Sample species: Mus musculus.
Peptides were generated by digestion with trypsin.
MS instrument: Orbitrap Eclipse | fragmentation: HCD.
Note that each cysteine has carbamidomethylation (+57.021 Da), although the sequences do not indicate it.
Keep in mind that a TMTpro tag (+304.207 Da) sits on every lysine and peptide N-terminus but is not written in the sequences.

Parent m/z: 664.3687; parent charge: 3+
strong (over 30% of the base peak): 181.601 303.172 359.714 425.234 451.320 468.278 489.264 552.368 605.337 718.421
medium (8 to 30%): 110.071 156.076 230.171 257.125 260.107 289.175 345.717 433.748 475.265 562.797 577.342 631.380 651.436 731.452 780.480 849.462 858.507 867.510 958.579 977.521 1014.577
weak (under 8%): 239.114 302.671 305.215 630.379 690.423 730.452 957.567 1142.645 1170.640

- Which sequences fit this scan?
  YHLMQFSEVTK
P(correct): 0.99

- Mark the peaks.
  {"110.071": "Imm-H", "260.107": "MQ internal", "303.172": "b(2)^2", "305.215": "intact tag", "359.714": "b(3)^2", "425.234": "b(4)^2", "451.320": "y(1)", "468.278": "b(1)", "489.264": "b(5)^2", "552.368": "y(2)", "562.797": "b(6)^2", "577.342": "a(2)", "605.337": "b(2)", "651.436": "y(3)", "690.423": "a(3)", "718.421": "b(3)", "780.480": "y(4)", "849.462": "b(4)", "867.510": "y(5)", "977.521": "b(5)", "1014.577": "y(6)", "1142.645": "y(7)"}

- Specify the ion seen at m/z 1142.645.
  The ion y(7) accounts for m/z 1142.645: the last 7 residues (QFSEVTK), charge 1+.

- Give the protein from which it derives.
  PCI domain-containing protein 2 (Pcid2, Q8BFV2), residues 274 to 284.

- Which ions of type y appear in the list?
  y1, y2, y3, y4, y5, y6 and y7.